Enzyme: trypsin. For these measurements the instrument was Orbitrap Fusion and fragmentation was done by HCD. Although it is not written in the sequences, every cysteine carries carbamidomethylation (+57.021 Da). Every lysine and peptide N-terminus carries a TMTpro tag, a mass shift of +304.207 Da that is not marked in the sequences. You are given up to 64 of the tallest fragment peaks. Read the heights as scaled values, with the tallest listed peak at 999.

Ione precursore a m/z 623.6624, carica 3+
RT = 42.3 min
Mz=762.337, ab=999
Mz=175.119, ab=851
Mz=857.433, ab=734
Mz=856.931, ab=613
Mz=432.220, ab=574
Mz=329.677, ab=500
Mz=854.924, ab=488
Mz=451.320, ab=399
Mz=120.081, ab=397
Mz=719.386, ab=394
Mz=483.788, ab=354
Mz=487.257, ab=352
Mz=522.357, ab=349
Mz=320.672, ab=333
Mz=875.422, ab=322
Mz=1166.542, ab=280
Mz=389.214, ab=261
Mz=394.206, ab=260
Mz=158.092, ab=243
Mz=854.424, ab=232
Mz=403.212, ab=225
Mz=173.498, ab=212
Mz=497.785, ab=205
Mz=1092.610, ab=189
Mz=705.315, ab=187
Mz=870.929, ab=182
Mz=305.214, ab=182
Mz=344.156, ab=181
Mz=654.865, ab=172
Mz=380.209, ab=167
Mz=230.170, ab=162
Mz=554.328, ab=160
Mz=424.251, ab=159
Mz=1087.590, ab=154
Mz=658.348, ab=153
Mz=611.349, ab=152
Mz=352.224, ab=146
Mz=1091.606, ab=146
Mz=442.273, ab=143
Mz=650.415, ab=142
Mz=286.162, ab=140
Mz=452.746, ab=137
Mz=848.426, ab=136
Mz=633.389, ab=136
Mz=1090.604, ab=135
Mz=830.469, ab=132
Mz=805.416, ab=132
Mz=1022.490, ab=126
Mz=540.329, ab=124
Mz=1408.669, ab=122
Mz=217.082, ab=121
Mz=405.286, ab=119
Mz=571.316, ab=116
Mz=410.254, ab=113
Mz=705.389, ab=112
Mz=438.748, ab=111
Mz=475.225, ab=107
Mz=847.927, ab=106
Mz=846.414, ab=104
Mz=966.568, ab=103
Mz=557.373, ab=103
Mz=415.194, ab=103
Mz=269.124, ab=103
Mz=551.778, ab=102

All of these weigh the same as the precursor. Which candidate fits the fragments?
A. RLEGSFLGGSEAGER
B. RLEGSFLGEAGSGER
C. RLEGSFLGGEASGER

Choice A (RLEGSFLGGSEAGER).

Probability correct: 0.99
Fragment ions: 175.119 y1 +R | 432.220 y4 +AGE | 705.315 y7 +GSE | 762.337 y8 +G | 875.422 y9 +L | 1022.490 y10 +F | 1166.542 y12 +GS | 1408.669 y14 +LE | 352.224 b3^2+ +RLE | 424.251 b5^2+ +GS | 497.785 b6^2+ +F | 554.328 b7^2+ +L | 611.349 b9^2+ +GG | 654.865 b10^2+ +S | 719.386 b11^2+ +E | 158.092 y1-NH3 | 344.156 y3-NH3 | 415.194 y4-NH3 | 557.373 b2-NH3 | 830.469 b5-NH3 | 217.082 int SE | 120.081 imm F | 305.214 intact tag